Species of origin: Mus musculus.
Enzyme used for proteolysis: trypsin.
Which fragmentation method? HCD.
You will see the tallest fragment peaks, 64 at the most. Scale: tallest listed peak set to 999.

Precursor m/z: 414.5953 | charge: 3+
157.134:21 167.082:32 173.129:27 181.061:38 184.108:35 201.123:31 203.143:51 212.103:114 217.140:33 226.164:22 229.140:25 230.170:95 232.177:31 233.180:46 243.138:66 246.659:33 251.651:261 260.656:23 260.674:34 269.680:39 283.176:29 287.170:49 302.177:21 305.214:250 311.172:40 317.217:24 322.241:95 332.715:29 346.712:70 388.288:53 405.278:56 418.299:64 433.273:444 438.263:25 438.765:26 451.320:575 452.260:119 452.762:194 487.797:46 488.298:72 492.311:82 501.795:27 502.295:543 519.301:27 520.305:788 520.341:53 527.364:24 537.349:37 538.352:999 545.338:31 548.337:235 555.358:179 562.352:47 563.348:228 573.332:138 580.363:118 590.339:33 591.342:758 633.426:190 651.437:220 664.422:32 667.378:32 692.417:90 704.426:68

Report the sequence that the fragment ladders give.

The precursor's neutral mass is 1240.764 Da, given m/z 414.5953 and charge 3+.

y ladder, read from the C-terminal end, beginning with water plus a proton (19.018):
y1 451.320: +432.302 = K(+304.21)
y2 538.352: +87.032 = S
y3 651.437: +113.085 = L/I
Intact peptide (MH+) less the final y ion: 590.33 = a gap, not read here

With a proton (1.007) as the starting point, the b ladder from the N-terminus reads:
b ion 433.273: +432.266 = tentatively Q, or A + G, after taking off the terminal +304.21, order unknown
b ion 520.305: +87.032 = S
b ion 591.342: +71.037 = A
b ion 704.426: +113.084 = L/I
The gap from the last b ion to the whole peptide (MH+, less water) is 519.33, which corresponds to tentatively K(+304.21) + S, order unknown

Together the steps give [432.266 Da]SALSK[TMTpro], with each open stretch written as its mass. Mass does not tell L from I, so L stands for either.

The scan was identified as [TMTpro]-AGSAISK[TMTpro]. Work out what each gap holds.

432.266 Da is [TMTpro]-AG, whose residues add up to 432.266.
Its calculated mass is 1240.764 Da, and the precursor gives 1240.764.

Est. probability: 90%
Peaks accounted for:
173.129 → int IS-CO
201.123 → int IS
226.164 → y1(2+)
260.674 → y2-H2O(2+)
269.680 → y2(2+)
305.214 → tag ion
317.217 → y3-H2O(2+)
405.278 → a2
433.273 → b2
451.320 → y1
492.311 → a3
502.295 → b3-H2O
520.305 → b3
520.341 → y2-H2O
538.352 → y2
563.348 → a4
573.332 → b4-H2O
591.342 → b4
633.426 → y3-H2O
651.437 → y3
704.426 → b5